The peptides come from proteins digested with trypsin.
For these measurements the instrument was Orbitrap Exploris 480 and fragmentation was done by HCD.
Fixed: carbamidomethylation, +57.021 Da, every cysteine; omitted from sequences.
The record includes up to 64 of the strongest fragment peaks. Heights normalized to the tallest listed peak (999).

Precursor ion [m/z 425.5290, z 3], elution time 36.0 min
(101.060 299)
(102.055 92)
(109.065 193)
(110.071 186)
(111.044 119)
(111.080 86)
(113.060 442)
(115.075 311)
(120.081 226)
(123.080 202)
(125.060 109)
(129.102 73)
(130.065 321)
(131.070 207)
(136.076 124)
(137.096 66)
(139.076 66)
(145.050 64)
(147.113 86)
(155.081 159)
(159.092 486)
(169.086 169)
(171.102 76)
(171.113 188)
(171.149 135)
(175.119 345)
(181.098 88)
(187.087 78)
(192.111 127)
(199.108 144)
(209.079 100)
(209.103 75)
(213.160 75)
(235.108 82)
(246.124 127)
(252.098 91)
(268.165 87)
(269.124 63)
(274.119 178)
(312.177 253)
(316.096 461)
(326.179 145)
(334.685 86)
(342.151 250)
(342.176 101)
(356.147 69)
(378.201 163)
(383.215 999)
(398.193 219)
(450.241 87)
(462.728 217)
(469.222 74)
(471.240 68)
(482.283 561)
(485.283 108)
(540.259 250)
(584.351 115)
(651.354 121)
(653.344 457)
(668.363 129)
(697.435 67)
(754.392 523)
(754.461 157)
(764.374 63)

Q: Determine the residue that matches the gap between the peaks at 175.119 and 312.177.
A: Gap of 137.058 observed, consistent with residue mass 137.059 for histidine (H).

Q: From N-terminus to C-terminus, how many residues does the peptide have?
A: Length: 10 residues.

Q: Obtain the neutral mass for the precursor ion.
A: It comes to 1273.565 Da, via (m/z − 1.00728) × 3.

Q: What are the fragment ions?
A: y1 175.12 | y2 312.18 | y3 383.22 | y3++ 192.11 | y4 482.28 | y5 668.36 | y5++ 334.69 | y6++ 378.20 | y7++ 471.24 | y7-NH3++ 462.73 | b3-H2O 316.10 | a1 102.06 | imm H 110.07 | imm W 159.09

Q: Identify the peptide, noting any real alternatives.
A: EGM(ox)WSWVAHR
Match confidence: 0.99
Not ruled out: -

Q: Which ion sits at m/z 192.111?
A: You are looking at y3++ at m/z 192.111, which corresponds to the last 3 residues (AHR), charge 2+.

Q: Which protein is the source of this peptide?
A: Succinate dehydrogenase, cytochrome b556 subunit (sdhC, A0A2A2UP24, Streptomyces albidoflavus), residues 11 to 20 (shared; other genes: 1).

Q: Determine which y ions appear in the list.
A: y1, y2, y3, y4, y5, y6 and y7.

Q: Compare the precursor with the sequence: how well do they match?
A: m/z (calc) = 425.5294; error = -0.8 ppm.